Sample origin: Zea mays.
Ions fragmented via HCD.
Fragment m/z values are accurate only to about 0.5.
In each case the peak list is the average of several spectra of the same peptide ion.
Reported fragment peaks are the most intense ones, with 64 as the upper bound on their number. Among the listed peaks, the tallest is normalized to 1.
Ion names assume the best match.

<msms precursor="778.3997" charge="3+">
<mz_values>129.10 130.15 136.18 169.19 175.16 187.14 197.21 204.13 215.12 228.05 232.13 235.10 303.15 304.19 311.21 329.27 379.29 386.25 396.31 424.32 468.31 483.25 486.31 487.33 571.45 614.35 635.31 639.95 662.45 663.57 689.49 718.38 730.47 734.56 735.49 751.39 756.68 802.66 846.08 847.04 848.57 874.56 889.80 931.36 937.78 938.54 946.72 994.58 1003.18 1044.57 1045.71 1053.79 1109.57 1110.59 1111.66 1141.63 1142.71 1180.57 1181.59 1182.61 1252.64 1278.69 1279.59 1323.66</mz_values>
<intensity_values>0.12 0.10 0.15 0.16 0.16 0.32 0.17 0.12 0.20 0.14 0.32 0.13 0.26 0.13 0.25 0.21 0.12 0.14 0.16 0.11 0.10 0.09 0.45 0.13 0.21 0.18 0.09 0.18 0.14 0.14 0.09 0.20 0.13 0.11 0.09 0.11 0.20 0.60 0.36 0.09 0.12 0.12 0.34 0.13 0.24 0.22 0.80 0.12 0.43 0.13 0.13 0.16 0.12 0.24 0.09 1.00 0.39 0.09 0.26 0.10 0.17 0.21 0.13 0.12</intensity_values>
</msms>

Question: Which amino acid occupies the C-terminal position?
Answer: Arginine, symbol R.

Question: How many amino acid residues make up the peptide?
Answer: The peptide is 23 residues long.

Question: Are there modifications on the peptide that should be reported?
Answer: None.

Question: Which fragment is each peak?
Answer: y1 (175.16), y8 (874.56), y10 (1044.57), y11 (1141.63), y11²⁺ (571.45), y12 (1278.69), y12²⁺ (639.95), y13²⁺ (689.49), y15²⁺ (802.66), y16²⁺ (846.08), y17²⁺ (889.80), y18²⁺ (946.72), y19²⁺ (1003.18), y20²⁺ (1053.79), b3 (228.05), b4 (329.27), y3-NH3 (386.25), b4-H2O (311.21), b5-H2O (424.32), b8 or b15²⁺ (730.47), y11 isotope (1142.71), y12 isotope (1279.59)

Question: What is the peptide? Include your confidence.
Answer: GGLTINSSPEVHPGLGAQQSIDR - 0.99

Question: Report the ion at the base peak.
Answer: mz=1141.63; ion=y11; description=the last 11 residues (PGLGAQQSIDR), charge 1+